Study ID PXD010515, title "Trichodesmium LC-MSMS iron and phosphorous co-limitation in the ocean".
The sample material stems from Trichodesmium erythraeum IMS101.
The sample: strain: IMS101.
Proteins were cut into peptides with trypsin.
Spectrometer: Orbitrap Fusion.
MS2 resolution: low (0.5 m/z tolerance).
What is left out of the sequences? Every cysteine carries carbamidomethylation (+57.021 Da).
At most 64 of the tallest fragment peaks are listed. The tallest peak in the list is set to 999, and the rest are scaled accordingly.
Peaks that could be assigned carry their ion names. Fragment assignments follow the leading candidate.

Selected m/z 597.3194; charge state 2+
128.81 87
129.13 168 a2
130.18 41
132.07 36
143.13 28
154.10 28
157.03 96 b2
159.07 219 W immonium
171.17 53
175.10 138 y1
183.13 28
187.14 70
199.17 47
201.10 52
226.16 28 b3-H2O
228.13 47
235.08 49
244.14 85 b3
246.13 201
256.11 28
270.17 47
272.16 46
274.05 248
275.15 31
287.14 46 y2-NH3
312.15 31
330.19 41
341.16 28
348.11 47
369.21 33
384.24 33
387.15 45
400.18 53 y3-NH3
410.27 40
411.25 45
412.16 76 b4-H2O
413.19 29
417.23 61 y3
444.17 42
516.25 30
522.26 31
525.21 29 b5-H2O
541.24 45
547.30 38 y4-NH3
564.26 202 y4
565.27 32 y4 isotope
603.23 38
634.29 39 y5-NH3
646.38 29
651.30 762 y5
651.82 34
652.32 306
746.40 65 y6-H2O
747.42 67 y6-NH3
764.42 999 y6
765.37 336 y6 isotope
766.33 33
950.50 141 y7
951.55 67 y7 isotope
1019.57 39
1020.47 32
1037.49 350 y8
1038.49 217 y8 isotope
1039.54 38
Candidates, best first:
* GVSWLSFLER - 99%
Modifications: none
Monoisotopic mass: 1192.6241 Da
Bond coverage: 7 of 9
Protein's organism: Trichodesmium erythraeum
Order taken from the database: G1-V2, L8-E9